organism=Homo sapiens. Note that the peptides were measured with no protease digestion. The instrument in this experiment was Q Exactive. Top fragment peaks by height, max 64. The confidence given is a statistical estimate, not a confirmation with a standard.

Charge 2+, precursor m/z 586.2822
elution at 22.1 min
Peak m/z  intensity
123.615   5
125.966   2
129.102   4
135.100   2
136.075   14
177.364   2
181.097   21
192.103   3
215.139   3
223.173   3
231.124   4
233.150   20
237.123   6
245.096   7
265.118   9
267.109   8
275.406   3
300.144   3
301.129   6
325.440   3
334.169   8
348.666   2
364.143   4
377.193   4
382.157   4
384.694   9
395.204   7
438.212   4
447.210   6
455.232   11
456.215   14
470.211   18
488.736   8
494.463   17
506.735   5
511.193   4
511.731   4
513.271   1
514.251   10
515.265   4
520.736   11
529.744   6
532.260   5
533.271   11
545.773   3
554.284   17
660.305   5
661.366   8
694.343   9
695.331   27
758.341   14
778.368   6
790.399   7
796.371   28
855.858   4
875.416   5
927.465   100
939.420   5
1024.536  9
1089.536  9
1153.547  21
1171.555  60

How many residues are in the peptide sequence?
The peptide is 9 residues long.

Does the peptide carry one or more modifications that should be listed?
Yes, list oxidation on M1.

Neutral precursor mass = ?
In daltons, 1170.550, from (m/z − 1.00728) × 2.

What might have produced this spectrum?
M(ox)PHEKHYTL
P(correct): 0.99

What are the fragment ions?
m/z 136.075: imm Y
m/z 181.097: b2-CH4SO+
m/z 215.139: y2-H2O+
m/z 233.150: y2+
m/z 237.123: int(YT-CO)
m/z 245.096: b2+
m/z 265.118: int(YT)
m/z 267.109: int(HE)
m/z 301.129: int(HY)
m/z 364.143: b3-H2O+
m/z 377.193: int(HEK-H2O)
m/z 382.157: b3+
m/z 395.204: int(HEK)
m/z 455.232: y7-H2O++
m/z 470.211: b7++
m/z 511.193: b4+
m/z 511.731: b8-H2O++
m/z 515.265: y4-H2O+
m/z 520.736: b8++
m/z 532.260: int(HEKH)
m/z 533.271: y4+
m/z 554.284: parent-CH4SO++
m/z 661.366: y5+
m/z 758.341: b6-H2O+
m/z 790.399: y6+
m/z 875.416: b7-CH4SO+
m/z 927.465: y7+
m/z 939.420: b7+
m/z 1024.536: y8+
m/z 1171.555: parent+

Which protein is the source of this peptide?
Serine/threonine-protein kinase PLK4 (PLK4, O00444), residues 163 to 171.

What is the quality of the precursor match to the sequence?
The error is +0.6 ppm relative to the theoretical m/z of 586.2819.

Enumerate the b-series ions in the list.
b2, b3, b4, b7 and b8.

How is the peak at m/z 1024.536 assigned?
m/z 1024.536 represents y8+, namely the last 8 residues (PHEKHYTL), charge 1+.